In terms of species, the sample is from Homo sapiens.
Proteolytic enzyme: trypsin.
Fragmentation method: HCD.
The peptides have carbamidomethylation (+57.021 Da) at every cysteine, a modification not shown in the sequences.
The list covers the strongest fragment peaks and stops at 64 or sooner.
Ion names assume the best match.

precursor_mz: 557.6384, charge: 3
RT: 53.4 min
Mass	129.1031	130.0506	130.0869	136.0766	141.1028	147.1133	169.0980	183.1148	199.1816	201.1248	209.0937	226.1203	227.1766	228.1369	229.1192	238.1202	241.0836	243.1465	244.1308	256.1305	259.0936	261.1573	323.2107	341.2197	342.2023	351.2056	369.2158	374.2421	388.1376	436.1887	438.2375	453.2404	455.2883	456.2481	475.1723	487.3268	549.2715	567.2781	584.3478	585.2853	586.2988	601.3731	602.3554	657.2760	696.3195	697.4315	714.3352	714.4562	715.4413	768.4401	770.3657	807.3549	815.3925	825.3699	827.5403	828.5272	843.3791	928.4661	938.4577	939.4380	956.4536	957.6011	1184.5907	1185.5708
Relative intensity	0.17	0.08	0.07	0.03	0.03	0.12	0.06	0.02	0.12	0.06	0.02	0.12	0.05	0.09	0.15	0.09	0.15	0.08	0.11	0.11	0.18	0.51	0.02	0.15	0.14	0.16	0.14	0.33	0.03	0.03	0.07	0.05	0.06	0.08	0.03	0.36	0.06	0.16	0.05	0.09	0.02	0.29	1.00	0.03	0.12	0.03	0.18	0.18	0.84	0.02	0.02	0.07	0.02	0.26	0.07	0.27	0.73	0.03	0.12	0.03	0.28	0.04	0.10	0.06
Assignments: 129.1031 y1-18; 130.0869 y1-17; 141.1028 a2; 147.1133 y1; 169.0980 b2; 183.1148 internal-SI-18; 199.1816 internal-LL-28; 201.1248 internal-SI; 227.1766 internal-LL; 228.1369 a3; 229.1192 internal-LN[Deamidated]; 238.1202 b3-18; 241.0836 internal-EE-18; 243.1465 y2-18; 244.1308 y2-17; 256.1305 b3; 259.0936 internal-EE; 261.1573 y2; 341.2197 a4; 342.2023 internal-LLN[Deamidated]; 351.2056 b4-18; 369.2158 b4; 374.2421 y3; 388.1376 internal-EEE; 438.2375 b5-18; 455.2883 internal-LLN[Deamidated]L; 456.2481 b5; 475.1723 internal-SEEE; 487.3268 y4; 567.2781 b6-18; 585.2853 b6; 602.3554 y5; 696.3195 b7-18; 714.3352 b7; 715.4413 y6; 825.3699 b8-18; 828.5272 y7; 843.3791 b8; 938.4577 b9-18
Candidate peptides: {"PASISEEELLN[Deamidated]LINK": "95%"}
Precursor error: +9.5 ppm
Cleavages seen: 13 of 14
Source protein: Bifunctional methylenetetrahydrofolate dehydrogenase/cyclohydrolase, mitochondrial (MTHFD2, P13995)